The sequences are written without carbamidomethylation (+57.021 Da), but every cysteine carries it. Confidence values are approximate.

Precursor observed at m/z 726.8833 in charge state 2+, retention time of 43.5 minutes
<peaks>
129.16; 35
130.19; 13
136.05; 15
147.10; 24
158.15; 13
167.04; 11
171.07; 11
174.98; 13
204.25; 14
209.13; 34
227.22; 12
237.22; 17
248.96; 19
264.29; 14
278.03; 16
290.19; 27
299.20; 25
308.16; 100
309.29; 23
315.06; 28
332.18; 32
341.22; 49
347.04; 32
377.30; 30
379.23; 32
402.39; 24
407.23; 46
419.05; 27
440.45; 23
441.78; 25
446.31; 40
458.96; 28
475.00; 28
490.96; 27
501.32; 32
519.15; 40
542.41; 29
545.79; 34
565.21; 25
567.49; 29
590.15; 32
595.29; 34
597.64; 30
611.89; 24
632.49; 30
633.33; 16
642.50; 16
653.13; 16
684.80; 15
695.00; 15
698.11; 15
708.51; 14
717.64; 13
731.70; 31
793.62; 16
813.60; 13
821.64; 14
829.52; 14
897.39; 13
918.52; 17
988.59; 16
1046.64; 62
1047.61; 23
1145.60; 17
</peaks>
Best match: LGHVATELWNQGK (prob. 99%)
Chemical formula: C65H101N19O19; Monoisotopic mass: 1451.7521 Da; Mass error: -0.0 ppm; Cleavages seen: 9 of 12; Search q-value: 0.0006; Species: Fusarium oxysporum; Residues the ladder does not order: L1-G2, A5-E7
Matched peaks:
<peaks>
129.16; 35 (y(1)-H2O)
130.19; 13 (none)
136.05; 15 (none)
147.10; 24 (y(1))
158.15; 13 (none)
167.04; 11 (none)
171.07; 11 (b(2))
174.98; 13 (none)
204.25; 14 (y(2))
209.13; 34 (none)
227.22; 12 (none)
237.22; 17 (none)
248.96; 19 (none)
264.29; 14 (none)
278.03; 16 (none)
290.19; 27 (b(3)-H2O)
299.20; 25 (none)
308.16; 100 (b(3))
309.29; 23 (none)
315.06; 28 (none)
332.18; 32 (y(3))
341.22; 49 (none)
347.04; 32 (none)
377.30; 30 (none)
379.23; 32 (a(4))
402.39; 24 (none)
407.23; 46 (b(4))
419.05; 27 (none)
440.45; 23 (none)
441.78; 25 (none)
446.31; 40 (y(4))
458.96; 28 (none)
475.00; 28 (none)
490.96; 27 (none)
501.32; 32 (none)
519.15; 40 (none)
542.41; 29 (none)
545.79; 34 (none)
565.21; 25 (none)
567.49; 29 (none)
590.15; 32 (none)
595.29; 34 (none)
597.64; 30 (none)
611.89; 24 (none)
632.49; 30 (y(5))
633.33; 16 (y(5) iso1)
642.50; 16 (none)
653.13; 16 (none)
684.80; 15 (none)
695.00; 15 (none)
698.11; 15 (none)
708.51; 14 (b(7))
717.64; 13 (none)
731.70; 31 (none)
793.62; 16 (none)
813.60; 13 (none)
821.64; 14 (none)
829.52; 14 (none)
897.39; 13 (none)
918.52; 17 (none)
988.59; 16 (none)
1046.64; 62 (y(9))
1047.61; 23 (y(9) iso1)
1145.60; 17 (y(10))
</peaks>

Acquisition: The sample is from Fusarium oxysporum f. sp. lycopersici 4287. Experimental condition: strain: 4287; extract: secreted proteins, 3 kDa cutoff concentrate, in-gel trypsin digest. The protease here was trypsin. These spectra were measured on LTQ Orbitrap Elite. Fragment masses are of low resolution, good to about 0.5 m/z.